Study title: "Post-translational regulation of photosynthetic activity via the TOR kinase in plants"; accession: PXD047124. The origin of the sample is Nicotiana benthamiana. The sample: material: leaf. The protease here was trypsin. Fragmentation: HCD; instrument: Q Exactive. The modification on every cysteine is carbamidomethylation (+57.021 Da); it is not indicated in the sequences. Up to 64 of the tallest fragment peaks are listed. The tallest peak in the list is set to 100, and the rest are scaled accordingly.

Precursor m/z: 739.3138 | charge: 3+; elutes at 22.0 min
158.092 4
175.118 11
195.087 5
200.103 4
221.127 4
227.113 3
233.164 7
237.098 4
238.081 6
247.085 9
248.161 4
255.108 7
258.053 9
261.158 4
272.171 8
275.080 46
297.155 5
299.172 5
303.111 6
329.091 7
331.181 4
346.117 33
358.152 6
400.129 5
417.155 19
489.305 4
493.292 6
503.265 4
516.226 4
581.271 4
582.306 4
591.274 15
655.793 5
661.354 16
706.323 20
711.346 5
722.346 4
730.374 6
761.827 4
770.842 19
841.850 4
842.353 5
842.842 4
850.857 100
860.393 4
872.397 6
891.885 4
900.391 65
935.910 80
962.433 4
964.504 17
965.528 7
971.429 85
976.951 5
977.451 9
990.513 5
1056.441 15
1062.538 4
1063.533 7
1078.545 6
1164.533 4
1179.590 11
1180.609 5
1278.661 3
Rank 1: NCAAVCETEGFSGGDCRGLR
Certainty: secure, 99%
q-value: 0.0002
Measured neutral mass: 2214.920 Da
Assigned peaks: 175.118: y1 | 661.354: y5 | 331.181: y5(2+) | 977.451: y9 | 591.274: y11(2+) | 655.793: y12(2+) | 706.323: y13(2+) | 770.842: y14(2+) | 850.857: y15(2+) | 900.391: y16(2+) | 935.910: y17(2+) | 971.429: y18(2+) | 275.080: b2 | 346.117: b3 | 417.155: b4 | 516.226: b5 | 158.092: y1-NH3 | 841.850: y15-H2O(2+) | 891.885: y16-NH3(2+) | 258.053: b2-NH3 | 329.091: b3-NH3 | 400.129: b4-NH3 | 247.085: a2 | 303.111: CAA internal | 842.353: y15-H2O(2+) iso1